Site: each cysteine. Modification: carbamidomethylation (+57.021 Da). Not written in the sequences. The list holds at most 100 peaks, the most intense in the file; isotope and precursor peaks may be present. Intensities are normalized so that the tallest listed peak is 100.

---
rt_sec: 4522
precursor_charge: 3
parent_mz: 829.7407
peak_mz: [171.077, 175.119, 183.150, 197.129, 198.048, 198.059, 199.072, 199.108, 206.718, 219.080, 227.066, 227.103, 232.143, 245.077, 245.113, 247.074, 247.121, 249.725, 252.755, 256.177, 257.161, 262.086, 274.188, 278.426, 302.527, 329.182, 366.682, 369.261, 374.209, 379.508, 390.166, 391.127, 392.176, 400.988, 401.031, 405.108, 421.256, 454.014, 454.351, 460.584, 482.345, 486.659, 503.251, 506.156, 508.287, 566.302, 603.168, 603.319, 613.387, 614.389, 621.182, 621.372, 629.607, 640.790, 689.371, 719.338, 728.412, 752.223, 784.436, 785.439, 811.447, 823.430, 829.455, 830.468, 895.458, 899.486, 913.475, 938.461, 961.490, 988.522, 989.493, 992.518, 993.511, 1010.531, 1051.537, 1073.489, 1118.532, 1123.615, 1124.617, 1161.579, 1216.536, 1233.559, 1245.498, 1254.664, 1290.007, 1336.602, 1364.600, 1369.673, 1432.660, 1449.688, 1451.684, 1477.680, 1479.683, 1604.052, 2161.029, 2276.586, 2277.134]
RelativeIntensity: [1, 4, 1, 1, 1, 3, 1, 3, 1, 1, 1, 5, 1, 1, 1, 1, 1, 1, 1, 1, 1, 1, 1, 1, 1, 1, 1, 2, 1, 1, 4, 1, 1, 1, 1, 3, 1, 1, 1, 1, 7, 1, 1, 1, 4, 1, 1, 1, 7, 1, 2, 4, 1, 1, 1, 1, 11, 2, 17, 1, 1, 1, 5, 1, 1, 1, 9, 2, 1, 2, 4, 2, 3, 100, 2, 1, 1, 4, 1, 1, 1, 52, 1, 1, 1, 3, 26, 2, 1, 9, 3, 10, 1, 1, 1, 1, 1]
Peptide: RVLIMDTCEDMIPEYLSFVR [99%]
Chemical formula: C109H175N27O33S3
Calculated monoisotopic mass: 2486.2008 Da
Share of listed intensity explained: 88%
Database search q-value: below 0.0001
Neutral mass: 2486.200 Da
Residues whose order the peaks leave open: R1-V2, T7-C8
Assignments: 175.119 = y1, 199.108 = int(PE-28), 219.080 = int(MD-28), 227.066 = int(ED-18), 227.103 = int(PE), 245.077 = int(ED), 247.074 = int(MD), 256.177 = b2, 257.161 = y2-17, 262.086 = int(TC), 274.188 = y2, 369.261 = b3, 390.166 = int(PEY), 391.127 = int(TCE), 405.108 = int(CED), 421.256 = y3, 454.351 = a4, 482.345 = b4, 503.251 = int(IPEY), 506.156 = int(DTCE), 508.287 = y4, 613.387 = b5, 614.389 = b5 isotope, 621.372 = y5, 728.412 = b6, 784.436 = y6, 785.439 = y6 isotope, 811.447 = b7-18, 913.475 = y7, 961.490 = a8, 989.493 = b8, 992.518 = y8-18, 993.511 = y8-17, 1010.531 = y8, 1118.532 = b9, 1123.615 = y9, 1124.617 = y9 isotope, 1216.536 = b10-17, 1233.559 = b10, 1254.664 = y10, 1336.602 = a11, 1364.600 = b11, 1369.673 = y11, 1449.688 = a12, 1477.680 = b12

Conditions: Organism: Schistosoma mansoni. Sample conditions: material: esophageal fragment; time: adult, 45 days after mouse infection. Digest: trypsin.